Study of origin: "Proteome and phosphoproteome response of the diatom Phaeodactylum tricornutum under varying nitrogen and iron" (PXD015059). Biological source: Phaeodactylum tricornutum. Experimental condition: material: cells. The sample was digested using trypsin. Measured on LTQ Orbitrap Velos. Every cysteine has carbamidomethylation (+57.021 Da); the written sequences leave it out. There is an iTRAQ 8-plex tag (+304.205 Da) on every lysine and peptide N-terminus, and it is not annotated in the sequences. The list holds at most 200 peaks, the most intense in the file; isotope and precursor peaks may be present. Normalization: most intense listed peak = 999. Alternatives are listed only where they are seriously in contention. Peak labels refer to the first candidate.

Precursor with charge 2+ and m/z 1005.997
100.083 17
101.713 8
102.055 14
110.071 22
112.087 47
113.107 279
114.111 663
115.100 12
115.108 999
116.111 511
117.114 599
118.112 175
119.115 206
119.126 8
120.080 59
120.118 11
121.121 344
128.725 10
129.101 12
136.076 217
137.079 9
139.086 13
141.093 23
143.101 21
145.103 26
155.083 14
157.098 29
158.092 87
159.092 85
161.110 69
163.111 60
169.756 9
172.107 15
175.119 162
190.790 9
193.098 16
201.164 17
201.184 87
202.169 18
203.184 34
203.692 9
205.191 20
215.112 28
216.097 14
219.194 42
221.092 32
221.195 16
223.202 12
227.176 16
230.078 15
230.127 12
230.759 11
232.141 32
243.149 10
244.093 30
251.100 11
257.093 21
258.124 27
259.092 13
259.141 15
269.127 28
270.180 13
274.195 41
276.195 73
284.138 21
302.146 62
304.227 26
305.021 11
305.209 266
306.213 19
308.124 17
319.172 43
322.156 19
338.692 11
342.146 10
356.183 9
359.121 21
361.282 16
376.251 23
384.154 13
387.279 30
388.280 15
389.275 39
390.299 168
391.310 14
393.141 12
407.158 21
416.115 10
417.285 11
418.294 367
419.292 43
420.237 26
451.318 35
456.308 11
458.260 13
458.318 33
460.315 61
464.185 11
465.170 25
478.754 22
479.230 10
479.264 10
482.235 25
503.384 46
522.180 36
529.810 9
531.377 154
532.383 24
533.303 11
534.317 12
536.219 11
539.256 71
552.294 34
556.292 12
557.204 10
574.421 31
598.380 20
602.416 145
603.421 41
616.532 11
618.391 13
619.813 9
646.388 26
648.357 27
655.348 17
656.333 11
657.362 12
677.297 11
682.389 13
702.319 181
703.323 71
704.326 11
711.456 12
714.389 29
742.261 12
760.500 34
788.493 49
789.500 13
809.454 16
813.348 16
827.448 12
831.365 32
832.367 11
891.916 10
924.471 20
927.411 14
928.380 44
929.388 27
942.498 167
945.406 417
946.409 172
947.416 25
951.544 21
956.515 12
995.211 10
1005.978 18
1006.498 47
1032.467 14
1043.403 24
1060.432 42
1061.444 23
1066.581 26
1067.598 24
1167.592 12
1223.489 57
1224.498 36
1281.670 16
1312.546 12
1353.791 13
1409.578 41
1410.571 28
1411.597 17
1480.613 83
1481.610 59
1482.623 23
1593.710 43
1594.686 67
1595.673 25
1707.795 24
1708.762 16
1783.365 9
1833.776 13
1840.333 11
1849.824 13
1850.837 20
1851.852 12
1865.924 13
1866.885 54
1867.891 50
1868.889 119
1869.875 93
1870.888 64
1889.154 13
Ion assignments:
102.055 imm. E
112.087 imm. R-NH3
113.107 reporter
114.111 reporter
115.108 reporter
116.111 reporter
117.114 reporter
118.112 reporter
119.115 reporter
120.118 reporter
121.121 reporter
136.076 imm. Y
137.079 imm. Y 13C
158.092 y_1-NH3
159.092 imm. W
175.119 y_1
193.098 internal YG-CO
215.112 y_2-NH3
216.097 internal NE-CO
221.092 internal YG
230.078 internal DN
230.127 internal AW-CO
232.141 y_2
244.093 internal NE
251.100 internal YS
258.124 internal AW
302.146 y_3-NH3
308.124 internal GYS
319.172 y_3
359.121 internal DNE
384.154 internal YGY
390.299 a_1
393.141 internal YDN
407.158 internal NEY
418.294 b_1
482.235 y_4
503.384 a_2
522.180 internal YDNE
531.377 b_2
532.383 b_2 13C
539.256 y_5
574.421 a_3
602.416 b_3
603.421 b_3 13C
702.319 y_6
703.323 y_6 13C
704.326 y_6 13C2
760.500 a_4
788.493 b_4
789.500 b_4 13C
813.348 y_7-H2O
831.365 y_7
832.367 y_7 13C
927.411 y_8-H2O
928.380 y_8-NH3
929.388 y_8-NH3 13C
945.406 y_8
946.409 y_8 13C
947.416 y_8 13C2
951.544 b_5
1043.403 y_9-NH3
1060.432 y_9
1061.444 y_9 13C
1066.581 b_6
1223.489 y_10
1224.498 y_10 13C
1409.578 y_11
1410.571 y_11 13C
1480.613 y_12
1481.610 y_12 13C
1482.623 y_12 13C2
1593.710 y_13
Top hit: LIAWYDNEYGYSGR
Estimated probability: 0.99
Mods: only the fixed ones | Monoisotopic mass: 2009.9790 Da | Bonds covered: 13 of 13 | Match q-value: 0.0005 | From protein: Glyceraldehyde-3-phosphate dehydrogenase (GapC1, Q9M7R4) | Position in protein: 349-362 | Neutral mass: 2009.979 Da | Stretches of unproven order: none